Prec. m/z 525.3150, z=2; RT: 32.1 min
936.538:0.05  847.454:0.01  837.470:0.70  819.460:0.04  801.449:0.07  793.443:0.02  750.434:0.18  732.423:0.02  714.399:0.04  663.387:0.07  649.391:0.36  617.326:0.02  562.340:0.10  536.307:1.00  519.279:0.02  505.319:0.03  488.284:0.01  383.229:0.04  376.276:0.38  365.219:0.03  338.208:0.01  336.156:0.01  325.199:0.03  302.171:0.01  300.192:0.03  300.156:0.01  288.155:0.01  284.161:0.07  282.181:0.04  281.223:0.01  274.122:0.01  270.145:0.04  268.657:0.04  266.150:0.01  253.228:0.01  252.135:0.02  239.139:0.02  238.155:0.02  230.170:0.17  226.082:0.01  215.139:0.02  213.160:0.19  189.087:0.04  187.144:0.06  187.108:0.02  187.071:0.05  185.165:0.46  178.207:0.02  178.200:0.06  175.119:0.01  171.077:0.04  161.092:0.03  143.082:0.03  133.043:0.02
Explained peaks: 376.28 y1; 536.31 y2; 649.39 y3; 750.43 y4; 837.47 y5; 936.54 y6; 213.16 b2; 300.19 b3; 519.28 y2-NH3; 732.42 y4-H2O; 819.46 y5-H2O; 282.18 b3-H2O; 383.23 b4-H2O; 185.17 a2; 161.09 ST-CO internal; 171.08 ST-H2O internal; 187.11 VS internal; 187.14 TL-CO internal; 189.09 ST internal; 215.14 TL internal; 270.15 VST-H2O internal; 274.12 LC(+57.02) internal; 284.16 STL-H2O internal; 288.16 VST internal; 302.17 STL internal; 133.04 imm C(cam); 230.17 cleaved tag
Likeliest peptide: IVSTLC(+57.02)K(+229.16) (prob. 0.99)
Mods: carbamidomethylation on C6 and a TMT 6/10/11-plex tag on K7 | Chemical formula: C43[13C]4H85N10[15N]O13S | Calculated monoisotopic mass: 1048.6154 Da | Error: +0.1 ppm | Intensity explained: 84% | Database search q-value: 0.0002 | Protein match: Atypical kinase COQ8A, mitochondrial (Coq8a, Q60936) | Neutral mass: 1048.615 Da | Residues whose order the peaks leave open: none

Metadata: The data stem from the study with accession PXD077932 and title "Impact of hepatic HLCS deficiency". organism=Mus musculus. Sample details: run type: fraction series; material: liver; genotype: Hlcs floxed; time: 24 h fasted; tmt mix: eGFP-injected control and iCre-injected Hlcs liver knockout; fraction: 5. The peptides result from digestion with trypsin. The peptide ions were fragmented by HCD; the mass spectrometer was Orbitrap Fusion Lumos.